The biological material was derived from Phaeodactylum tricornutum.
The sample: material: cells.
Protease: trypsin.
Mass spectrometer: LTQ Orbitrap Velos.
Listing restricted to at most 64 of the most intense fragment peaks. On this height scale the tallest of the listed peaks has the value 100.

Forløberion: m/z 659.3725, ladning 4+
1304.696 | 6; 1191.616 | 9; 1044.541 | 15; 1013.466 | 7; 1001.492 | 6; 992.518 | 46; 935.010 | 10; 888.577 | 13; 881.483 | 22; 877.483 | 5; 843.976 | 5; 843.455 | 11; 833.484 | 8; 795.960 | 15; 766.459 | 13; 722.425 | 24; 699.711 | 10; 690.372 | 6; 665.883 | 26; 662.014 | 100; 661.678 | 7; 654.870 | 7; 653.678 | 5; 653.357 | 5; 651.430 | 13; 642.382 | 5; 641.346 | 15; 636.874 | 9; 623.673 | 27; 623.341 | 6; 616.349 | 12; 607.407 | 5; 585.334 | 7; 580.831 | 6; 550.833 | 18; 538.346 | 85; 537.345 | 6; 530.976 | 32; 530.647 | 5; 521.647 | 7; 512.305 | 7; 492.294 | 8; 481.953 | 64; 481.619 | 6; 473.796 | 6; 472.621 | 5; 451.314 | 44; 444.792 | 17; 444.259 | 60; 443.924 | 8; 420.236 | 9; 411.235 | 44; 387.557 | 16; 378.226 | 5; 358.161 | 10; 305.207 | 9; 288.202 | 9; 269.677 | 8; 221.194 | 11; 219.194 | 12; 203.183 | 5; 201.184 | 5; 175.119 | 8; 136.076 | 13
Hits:
* [+304.2054]-DNGK[+304.2054]HAVIFYDDLSK[+304.2054] (prob. 0.99)
Molecular formula: C98[13C]21H188N29[15N]3O34; Precursor error: +1.0 ppm; Explained intensity: 73%; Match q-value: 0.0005
Marked peaks: {"y_1": 451.314, "y_2": 538.346, "y_2 2+": 269.677, "y_3": 651.430, "y_4": 766.459, "y_5": 881.483, "y_6": 1044.541, "y_7": 1191.616, "y_8": 1304.696, "b_1": 420.236, "b_4 2+": 512.305, "b_5 2+": 580.831, "b_5 3+": 387.557, "b_6 2+": 616.349, "b_6 3+": 411.235, "b_7 2+": 665.883, "b_7 3+": 444.259, "b_8 2+": 722.425, "b_8 3+": 481.953, "b_9 2+": 795.960, "b_9 3+": 530.976, "b_10 2+": 877.483, "b_10 3+": 585.334, "b_11 2+": 935.010, "b_11 3+": 623.673, "b_12 2+": 992.518, "b_12 3+": 662.014, "b_13 3+": 699.711, "p-H2O 4+": 654.870, "Y immonium": 136.076}